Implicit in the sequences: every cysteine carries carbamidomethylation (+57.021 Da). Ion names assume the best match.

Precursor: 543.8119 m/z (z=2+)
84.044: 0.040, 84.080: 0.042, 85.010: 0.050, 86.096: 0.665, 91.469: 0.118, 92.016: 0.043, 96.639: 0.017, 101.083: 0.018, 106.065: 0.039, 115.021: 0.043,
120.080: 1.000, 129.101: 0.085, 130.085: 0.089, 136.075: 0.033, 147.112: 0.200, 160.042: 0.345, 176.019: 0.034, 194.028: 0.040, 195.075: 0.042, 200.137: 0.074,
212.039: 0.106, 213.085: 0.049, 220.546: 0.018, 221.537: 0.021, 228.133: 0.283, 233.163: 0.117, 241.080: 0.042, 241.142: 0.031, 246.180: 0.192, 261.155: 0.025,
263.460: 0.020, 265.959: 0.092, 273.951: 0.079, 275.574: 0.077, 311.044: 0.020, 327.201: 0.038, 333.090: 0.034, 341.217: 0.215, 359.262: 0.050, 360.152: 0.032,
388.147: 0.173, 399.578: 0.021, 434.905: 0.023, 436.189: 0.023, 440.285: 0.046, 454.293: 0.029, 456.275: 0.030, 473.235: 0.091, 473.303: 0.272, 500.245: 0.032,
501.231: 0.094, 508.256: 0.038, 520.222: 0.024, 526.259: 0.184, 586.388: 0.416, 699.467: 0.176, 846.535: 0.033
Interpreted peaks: 147.112: y1 +K, 246.180: y2 +V, 359.262: y3 +L, 473.303: y4 +N, 586.388: y5 +I, 699.467: y6 +L, 846.535: y7 +F, 241.080: b2 +(pyro)-QE, 388.147: b3 +F, 501.231: b4 +L, 129.101: y1-H2O, 130.085: y1-NH3, 456.275: y4-NH3, 84.044: a1, 213.085: a2, 360.152: a3, 473.235: a4, 200.137: int IN-CO, 228.133: int IN, 327.201: int NLV, 341.217: int LIN, 440.285: int INLV, 84.080: K-NH3 immonium, 86.096: L/I immonium, 120.080: F immonium
Peptide: (pyro)-QEFLINLVK
Estimated confidence: 99%
Error: -2.6 ppm | Explained intensity: 71% | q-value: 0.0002 | Protein match: Alpha-fetoprotein (AFP, P02771) | Protein positions: 550-558 | Neutral mass: 1085.609 Da

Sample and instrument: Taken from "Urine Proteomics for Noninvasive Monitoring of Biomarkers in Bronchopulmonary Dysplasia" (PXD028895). The sample was obtained from Homo sapiens. Conditions of this sample: material: urine; time: within 72 hours of birth; extract: MStern Blotting tryptic digest. The protein sample was treated with trypsin for digestion. The mass spectrometer used was Q Exactive, with HCD as the fragmentation method.